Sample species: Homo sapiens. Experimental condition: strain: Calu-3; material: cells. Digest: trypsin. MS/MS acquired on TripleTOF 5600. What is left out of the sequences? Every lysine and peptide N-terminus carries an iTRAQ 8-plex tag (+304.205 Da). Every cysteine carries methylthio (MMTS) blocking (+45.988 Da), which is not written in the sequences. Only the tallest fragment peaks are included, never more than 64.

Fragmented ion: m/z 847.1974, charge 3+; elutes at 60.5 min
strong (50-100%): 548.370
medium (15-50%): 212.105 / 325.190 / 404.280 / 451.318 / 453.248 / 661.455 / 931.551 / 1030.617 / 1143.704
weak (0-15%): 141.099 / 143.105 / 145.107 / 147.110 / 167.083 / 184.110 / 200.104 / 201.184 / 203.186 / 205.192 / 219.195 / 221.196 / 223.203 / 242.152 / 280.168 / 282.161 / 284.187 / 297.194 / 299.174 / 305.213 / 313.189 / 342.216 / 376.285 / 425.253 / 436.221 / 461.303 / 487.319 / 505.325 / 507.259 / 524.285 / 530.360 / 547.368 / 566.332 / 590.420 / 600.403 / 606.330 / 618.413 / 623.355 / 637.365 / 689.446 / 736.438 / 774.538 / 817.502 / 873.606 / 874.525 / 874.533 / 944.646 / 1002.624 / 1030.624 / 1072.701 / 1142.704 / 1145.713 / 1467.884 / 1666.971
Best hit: VTIAQGGVLPNIQAVLLPK
ID confidence: 99%
Mass error: -0.7 ppm
Intensity explained: 74%
Cleavages seen: 16 of 18
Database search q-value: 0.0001
Observed mass: 2538.570 Da
Residues the ladder does not order: P10-I12
Assignments:
mz,ion
548.37,y2
1143.70,b9
212.11,int(PN)
1030.62,b8
931.55,b7
404.28,b1
451.32,y1
453.25,int(PNIQ)
661.46,y3
774.54,y4
524.29,int(PNIQA)
689.45,b4
618.41,b3
817.50,b5
505.33,b2
1666.97,b14
873.61,y5
1467.88,b12
305.21,tag ion
1002.62,a8
944.65,y6
487.32,b2-H2O
600.40,b3-H2O
623.36,int(PNIQAV)
200.10,int(AQ)
313.19,int(IAQ)
242.15,int(IQ)
530.36,y2-H2O
874.53,b6
376.29,a1
1072.70,y7
590.42,a3